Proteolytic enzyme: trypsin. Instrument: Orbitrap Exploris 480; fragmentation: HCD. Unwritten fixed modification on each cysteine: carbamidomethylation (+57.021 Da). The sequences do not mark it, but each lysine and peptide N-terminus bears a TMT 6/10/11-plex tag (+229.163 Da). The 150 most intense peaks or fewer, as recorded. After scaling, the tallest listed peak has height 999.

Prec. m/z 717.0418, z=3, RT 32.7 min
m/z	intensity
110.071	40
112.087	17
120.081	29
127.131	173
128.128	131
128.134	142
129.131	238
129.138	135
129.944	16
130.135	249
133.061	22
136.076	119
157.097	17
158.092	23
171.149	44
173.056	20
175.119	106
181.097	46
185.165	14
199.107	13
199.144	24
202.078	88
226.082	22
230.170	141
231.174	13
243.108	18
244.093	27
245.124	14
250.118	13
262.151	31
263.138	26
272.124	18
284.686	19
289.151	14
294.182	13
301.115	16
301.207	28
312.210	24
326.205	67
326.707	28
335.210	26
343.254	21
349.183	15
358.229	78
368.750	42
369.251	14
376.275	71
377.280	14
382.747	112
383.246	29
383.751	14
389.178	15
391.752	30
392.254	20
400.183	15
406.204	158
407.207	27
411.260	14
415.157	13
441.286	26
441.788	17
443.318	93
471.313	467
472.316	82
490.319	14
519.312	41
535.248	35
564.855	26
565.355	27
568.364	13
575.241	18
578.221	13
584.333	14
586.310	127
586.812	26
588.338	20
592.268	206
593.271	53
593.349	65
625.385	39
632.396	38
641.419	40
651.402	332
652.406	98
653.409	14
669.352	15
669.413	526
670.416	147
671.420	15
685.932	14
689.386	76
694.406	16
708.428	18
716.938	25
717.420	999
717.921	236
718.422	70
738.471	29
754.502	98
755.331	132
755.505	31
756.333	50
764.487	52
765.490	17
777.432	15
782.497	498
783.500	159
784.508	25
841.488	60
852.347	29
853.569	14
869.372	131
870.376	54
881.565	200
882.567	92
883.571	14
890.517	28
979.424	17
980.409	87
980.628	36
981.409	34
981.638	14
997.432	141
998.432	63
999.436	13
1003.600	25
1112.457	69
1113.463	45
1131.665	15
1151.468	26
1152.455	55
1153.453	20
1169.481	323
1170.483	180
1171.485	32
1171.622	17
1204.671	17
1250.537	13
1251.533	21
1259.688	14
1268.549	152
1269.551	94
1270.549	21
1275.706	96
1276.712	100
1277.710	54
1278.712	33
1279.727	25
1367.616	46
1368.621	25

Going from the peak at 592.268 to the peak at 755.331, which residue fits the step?
The interval measures 163.063 and matches tyrosine (Y), residue mass 163.063.

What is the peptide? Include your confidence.
AGIPTIVVGDQNYGEGSSR
Confidence in the match: high

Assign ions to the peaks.
112.09  immonium R-NH3
127.13  reporter
128.13  reporter
128.13  reporter
129.13  reporter
129.14  reporter
130.14  reporter
136.08  immonium Y
157.10  internal VG
158.09  y1-NH3
171.15  internal VV-CO
173.06  internal GD
175.12  y1
181.10  internal PT-H2O
199.11  internal PT
199.14  internal VV
230.17  whole tag
231.17  whole tag+i
243.11  internal QN
244.09  internal DQ
245.12  y2-NH3
262.15  y2
272.12  internal VGD
301.12  internal GDQ
301.21  b1
349.18  y3
358.23  b2
369.25  internal IVVG
389.18  y4-NH3
400.18  internal VGDQ
406.20  y4
407.21  y4+i
411.26  internal PTIV
415.16  internal GDQN
443.32  a3
471.31  b3
472.32  b3+i
535.25  y5
568.36  b4
575.24  y6-NH3
592.27  y6
593.27  y6+i
641.42  a5
651.40  b5-H2O
652.41  b5-H2O+i
653.41  b5-H2O+2i
669.41  b5
670.42  b5+i
671.42  b5+2i
754.50  a6
755.33  y7
755.51  a6+i
756.33  y7+i
764.49  b6-H2O
765.49  b6-H2O+i
782.50  b6
783.50  b6+i
784.51  b6+2i
852.35  y8-NH3
853.57  a7
869.37  y8
870.38  y8+i
881.57  b7
882.57  b7+i
883.57  b7+2i
979.42  y9-H2O
980.41  y9-NH3
980.63  b8
981.41  y9-NH3+i
981.64  b8+i
997.43  y9
998.43  y9+i
999.44  y9+2i
1112.46  y10
1113.46  y10+i
1151.47  y11-H2O
1152.46  y11-NH3
1153.45  y11-NH3+i
1169.48  y11
1170.48  y11+i
1171.49  y11+2i
1250.54  y12-H2O
1251.53  y12-NH3
1268.55  y12
1269.55  y12+i
1270.55  y12+2i
1367.62  y13
1368.62  y13+i

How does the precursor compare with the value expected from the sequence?
With a calculated m/z of 717.0411, the error comes to +1.0 ppm.